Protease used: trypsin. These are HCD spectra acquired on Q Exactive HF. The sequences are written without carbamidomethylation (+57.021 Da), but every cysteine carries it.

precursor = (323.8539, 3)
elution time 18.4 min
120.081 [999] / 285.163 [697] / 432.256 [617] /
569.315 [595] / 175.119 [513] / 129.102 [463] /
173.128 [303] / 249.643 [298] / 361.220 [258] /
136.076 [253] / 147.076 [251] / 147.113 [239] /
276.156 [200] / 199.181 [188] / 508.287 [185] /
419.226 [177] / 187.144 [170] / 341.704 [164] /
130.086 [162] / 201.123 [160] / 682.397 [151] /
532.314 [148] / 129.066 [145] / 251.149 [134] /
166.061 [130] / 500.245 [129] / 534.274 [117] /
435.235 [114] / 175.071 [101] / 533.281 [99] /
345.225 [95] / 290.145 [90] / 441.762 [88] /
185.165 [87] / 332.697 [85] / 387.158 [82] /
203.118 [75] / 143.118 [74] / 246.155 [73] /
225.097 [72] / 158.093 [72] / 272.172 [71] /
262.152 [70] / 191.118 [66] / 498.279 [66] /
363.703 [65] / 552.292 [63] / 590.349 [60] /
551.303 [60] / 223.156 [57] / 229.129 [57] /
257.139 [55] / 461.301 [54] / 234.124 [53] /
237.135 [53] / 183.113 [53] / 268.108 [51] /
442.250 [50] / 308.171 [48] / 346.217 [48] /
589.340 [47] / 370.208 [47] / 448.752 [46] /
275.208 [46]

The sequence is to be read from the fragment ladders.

With a charge of 3+, the precursor at m/z 323.8539 amounts to 968.540 Da as a neutral molecule.

y ions, from the C-terminus, starting at water plus a proton (19.018):
y1 175.119: +156.101 = R
y2 246.155: +71.036 = A
y3 345.225: +99.070 = V
y4 432.256: +87.031 = S
y5 569.315: +137.059 = H
y6 682.397: +113.082 = L/I
Interval from the last y ion to the full peptide (MH+): 287.15 = perhaps M + R (order unknown)

From these steps alone: <gap 287.15>LHSVAR. L stands for leucine or isoleucine, which have the same mass.

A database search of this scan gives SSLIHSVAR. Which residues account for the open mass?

Gap 287.15 -> SSL (287.148)
Calculated mass 968.540 Da; observed 968.540 Da.

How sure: almost certain, 99%
Peak labels:
m/z 147.076: a2
m/z 158.093: y1-NH3
m/z 175.071: b2
m/z 175.119: y1
m/z 229.129: y2-NH3
m/z 246.155: y2
m/z 276.156: y5-H2O²⁺
m/z 285.163: y5²⁺
m/z 332.697: y6-H2O²⁺
m/z 341.704: y6²⁺
m/z 345.225: y3
m/z 432.256: y4
m/z 441.762: y8²⁺
m/z 551.303: y5-H2O
m/z 552.292: y5-NH3
m/z 569.315: y5
m/z 682.397: y6